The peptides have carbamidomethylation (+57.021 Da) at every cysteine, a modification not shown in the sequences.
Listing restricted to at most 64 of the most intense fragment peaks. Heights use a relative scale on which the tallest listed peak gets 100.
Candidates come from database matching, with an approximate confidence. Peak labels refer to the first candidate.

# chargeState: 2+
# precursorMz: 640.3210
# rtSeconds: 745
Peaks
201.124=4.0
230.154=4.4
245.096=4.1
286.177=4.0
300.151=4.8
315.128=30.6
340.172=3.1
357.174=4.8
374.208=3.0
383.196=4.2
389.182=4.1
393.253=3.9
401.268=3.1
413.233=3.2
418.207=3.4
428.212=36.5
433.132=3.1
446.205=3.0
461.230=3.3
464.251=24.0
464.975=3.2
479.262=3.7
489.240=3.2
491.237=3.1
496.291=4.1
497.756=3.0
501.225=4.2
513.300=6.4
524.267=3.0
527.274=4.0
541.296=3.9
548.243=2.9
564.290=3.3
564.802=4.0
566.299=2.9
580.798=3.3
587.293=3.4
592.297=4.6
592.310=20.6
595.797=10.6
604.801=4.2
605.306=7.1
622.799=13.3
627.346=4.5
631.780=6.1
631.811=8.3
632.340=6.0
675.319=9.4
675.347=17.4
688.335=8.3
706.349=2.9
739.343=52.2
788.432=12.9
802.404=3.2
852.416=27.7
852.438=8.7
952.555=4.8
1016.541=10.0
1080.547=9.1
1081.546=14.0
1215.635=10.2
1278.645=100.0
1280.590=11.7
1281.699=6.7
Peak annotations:
b3	315.128
QDL internal	357.174
LIM[Oxidation] internal	374.208
IM[Oxidation]Q internal	389.182
y7-17^2	418.207
b4	428.212
IM[Oxidation]QG internal	446.205
y4	464.251
a5	513.300
b5-17	524.267
b5	541.296
y5	592.310
y10-18^2	595.797
y10^2	604.801
precursor-17^2	631.811
y6-64	675.347
b6	688.335
y6	739.343
y7-64	788.432
y9-64	1016.541
y9	1080.547
Possible peptides:
1. AQDLIM[Oxidation]QGIM[Oxidation]K | 99%
Mods: oxidation on M6 and oxidation on M10 | Calculated mass: 1278.6312 Da | Matched intensity: 45% | From protein: Nicotinate phosphoribosyltransferase (NPT1, P39683) | Residues: 187-197 | Measured neutral mass: 1278.627 Da | Order not shown by the fragments: G8-K11

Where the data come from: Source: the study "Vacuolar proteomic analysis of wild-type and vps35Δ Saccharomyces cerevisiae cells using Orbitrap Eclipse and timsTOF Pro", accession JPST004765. Taxon: Saccharomyces cerevisiae. Experimental condition: strain: BY4741; material: isolated vacuoles; genotype: wild type; time: stationary phase. Enzyme: trypsin.